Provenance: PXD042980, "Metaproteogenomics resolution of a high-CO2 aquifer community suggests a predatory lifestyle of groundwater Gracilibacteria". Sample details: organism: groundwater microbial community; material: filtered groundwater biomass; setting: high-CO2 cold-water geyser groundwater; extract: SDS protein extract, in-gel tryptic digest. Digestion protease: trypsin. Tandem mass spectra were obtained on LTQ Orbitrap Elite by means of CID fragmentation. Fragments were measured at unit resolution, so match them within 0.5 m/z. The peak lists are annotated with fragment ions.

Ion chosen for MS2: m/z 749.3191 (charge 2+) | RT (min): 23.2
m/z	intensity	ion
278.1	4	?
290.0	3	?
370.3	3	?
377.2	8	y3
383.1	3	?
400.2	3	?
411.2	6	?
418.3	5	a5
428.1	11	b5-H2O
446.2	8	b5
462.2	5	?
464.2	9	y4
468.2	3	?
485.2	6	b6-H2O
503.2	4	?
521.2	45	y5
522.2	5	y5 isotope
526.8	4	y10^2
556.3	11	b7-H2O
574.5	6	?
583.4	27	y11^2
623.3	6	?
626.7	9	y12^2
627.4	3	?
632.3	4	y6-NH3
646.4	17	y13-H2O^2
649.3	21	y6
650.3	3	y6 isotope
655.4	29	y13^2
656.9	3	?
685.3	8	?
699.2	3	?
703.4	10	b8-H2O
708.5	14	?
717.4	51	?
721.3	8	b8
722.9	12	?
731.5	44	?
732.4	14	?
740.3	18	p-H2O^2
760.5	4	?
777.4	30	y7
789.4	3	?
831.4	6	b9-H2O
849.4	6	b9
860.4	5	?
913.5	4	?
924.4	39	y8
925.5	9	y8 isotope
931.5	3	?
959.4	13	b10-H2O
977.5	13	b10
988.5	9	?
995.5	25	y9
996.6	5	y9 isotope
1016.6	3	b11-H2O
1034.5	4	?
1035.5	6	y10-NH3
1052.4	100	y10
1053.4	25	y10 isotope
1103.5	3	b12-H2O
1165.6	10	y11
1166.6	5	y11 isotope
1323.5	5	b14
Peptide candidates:
#1 GMGSLGAM[Oxidation]QQGSSDR (good)
Mods: oxidation on M8 | Calculated mass: 1496.6348 Da | Precursor mass error: -7.4 ppm | Share of listed intensity explained: 71% | Cleavages seen: 12 of 14 | Precursor neutral mass: 1496.624 Da